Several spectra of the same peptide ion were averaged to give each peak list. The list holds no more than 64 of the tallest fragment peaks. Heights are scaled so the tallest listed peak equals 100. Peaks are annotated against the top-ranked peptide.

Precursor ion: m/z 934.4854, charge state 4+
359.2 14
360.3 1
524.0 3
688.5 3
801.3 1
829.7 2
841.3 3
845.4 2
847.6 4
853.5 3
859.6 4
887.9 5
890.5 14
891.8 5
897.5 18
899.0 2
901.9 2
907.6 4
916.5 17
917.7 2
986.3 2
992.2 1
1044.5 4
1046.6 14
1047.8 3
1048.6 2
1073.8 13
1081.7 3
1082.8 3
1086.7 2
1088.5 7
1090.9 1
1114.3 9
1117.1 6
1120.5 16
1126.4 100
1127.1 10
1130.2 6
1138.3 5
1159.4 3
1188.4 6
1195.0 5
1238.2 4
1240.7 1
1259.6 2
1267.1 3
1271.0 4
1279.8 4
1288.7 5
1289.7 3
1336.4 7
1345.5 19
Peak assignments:
359.2 y_3 +PSR
1046.6 y_10
524.0 y_10^2
1159.4 y_11 +L
916.5 b_16^2
1138.3 b_20^2
1238.2 b_22^2 +LS
1288.7 b_23^2 +T
1345.5 b_24^2 +L
897.5 b_24^3
1126.4 b_31^3
1279.8 b_23-18^2
1120.5 b_31-18^3
360.3 y_3 isotope
Rank 1: LHPLADLDKPLDYLLIEEDALSTLPGDSM(ox)AIPSR - high
PTMs: oxidation on M29 | Formula: C166H268N40O55S | Theoretical neutral mass: 3733.9124 Da | Matched intensity: 58% | Source protein: Mitochondrial import inner membrane translocase subunit tim23 (tim23, Q9USM7) | Position in protein: 44-77 | Organism: Schizosaccharomyces pombe | Residues the ladder does not order: L1-I16, E17-A20, L21-S22, P25-I31, P32-R34

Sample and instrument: Sample from Schizosaccharomyces pombe. Fragmentation used: CID. Fragment masses are of low resolution, good to about 0.5 m/z.